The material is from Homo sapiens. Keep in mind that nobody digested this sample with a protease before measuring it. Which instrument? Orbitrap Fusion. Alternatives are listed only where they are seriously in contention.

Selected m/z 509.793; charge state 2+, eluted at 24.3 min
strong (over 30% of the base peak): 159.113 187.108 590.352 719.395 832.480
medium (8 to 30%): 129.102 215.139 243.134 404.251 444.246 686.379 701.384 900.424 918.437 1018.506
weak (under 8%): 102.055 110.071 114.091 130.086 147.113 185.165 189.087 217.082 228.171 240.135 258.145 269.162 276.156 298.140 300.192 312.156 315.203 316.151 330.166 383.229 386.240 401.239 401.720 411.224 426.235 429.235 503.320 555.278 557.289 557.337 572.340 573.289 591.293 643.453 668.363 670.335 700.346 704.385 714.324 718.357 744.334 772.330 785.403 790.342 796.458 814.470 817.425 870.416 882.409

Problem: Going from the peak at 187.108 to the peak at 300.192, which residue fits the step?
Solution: The two peaks differ by 113.084; this matches leucine or isoleucine (L/I), residue mass 113.084.

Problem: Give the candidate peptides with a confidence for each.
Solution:
1) SVLESVKEK [0.99]

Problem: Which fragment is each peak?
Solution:
ion	m/z
y7+	832.480
a2+	159.113
y6+	719.395
y5+	590.352
b2+	187.108
y1-H2O+	129.102
y3+	404.251
y6-H2O+	701.384
int(LE)	243.134
int(LE-CO)	215.139
int(ESVK)	444.246
int(LES)	330.166
y4+	503.320
b4-H2O+	411.224
y2+	276.156
y2-H2O+	258.145
int(LES-H2O)	312.156
y7-H2O+	814.470
y1+	147.113
int(ES)	217.082
b3+	300.192
y3-H2O+	386.240
int(VK)	228.171
int(ESV-H2O)	298.140
y1-NH3+	130.086
b4+	429.235
a4+	401.239
int(ES-CO)	189.087
y5-H2O+	572.340
int(SVK)	315.203
int(ESV)	316.151
immonium E	102.055